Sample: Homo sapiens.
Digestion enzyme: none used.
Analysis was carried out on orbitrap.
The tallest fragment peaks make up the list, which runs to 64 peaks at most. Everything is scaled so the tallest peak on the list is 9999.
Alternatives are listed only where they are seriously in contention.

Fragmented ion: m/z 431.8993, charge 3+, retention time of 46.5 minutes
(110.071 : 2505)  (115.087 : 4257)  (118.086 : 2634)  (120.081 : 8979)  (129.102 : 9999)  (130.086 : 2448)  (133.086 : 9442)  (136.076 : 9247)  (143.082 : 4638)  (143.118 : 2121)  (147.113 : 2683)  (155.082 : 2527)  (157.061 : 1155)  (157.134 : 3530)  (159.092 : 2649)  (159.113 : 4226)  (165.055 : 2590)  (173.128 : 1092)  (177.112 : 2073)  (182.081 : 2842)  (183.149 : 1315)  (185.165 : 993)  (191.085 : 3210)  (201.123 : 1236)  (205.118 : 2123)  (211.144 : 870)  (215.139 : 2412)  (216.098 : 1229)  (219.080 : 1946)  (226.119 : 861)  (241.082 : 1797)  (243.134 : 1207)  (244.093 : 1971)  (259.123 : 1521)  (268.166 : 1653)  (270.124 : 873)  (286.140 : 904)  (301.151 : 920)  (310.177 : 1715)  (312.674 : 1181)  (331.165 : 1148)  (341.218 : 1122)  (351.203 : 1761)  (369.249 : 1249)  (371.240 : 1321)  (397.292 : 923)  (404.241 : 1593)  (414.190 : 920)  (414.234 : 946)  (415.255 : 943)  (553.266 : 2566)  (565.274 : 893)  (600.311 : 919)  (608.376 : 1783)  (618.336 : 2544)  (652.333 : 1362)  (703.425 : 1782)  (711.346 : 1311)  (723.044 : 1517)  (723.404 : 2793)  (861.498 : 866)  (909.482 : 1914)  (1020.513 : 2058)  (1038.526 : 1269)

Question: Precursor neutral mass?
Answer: 1292.676 Da, found by subtracting 1.00728 from the m/z and multiplying the difference by 3.

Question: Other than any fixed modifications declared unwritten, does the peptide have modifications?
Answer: No.

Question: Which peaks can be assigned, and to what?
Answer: 129.102 is y(1)-H2O+, 136.076 is Imm-Y, 143.082 is b(2)+, 115.087 is a(2)+, 723.404 is y(6)+, 147.113 is y(1)+, 159.092 is Imm-W, 130.086 is y(1)-NH3+, 1020.513 is y(8)-H2O+, 909.482 is y(7)+, 608.376 is y(5)+, 310.177 is y(2)+, 1038.526 is y(8)+, 414.234 is internal DGKI, 301.151 is internal DGK

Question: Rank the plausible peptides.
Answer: AAIEWDGKIYK
How sure: very strong

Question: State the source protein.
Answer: Structural maintenance of chromosomes flexible hinge domain-containing protein 1 (SMCHD1, A6NHR9), residues 600 to 610.

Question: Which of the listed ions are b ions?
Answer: b2.

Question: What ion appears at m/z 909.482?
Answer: m/z 909.482 corresponds to y(7)+, i.e. the last 7 residues (WDGKIYK), charge 1+.

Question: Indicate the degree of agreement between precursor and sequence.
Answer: The expected m/z is 431.8994, making the error -0.3 ppm.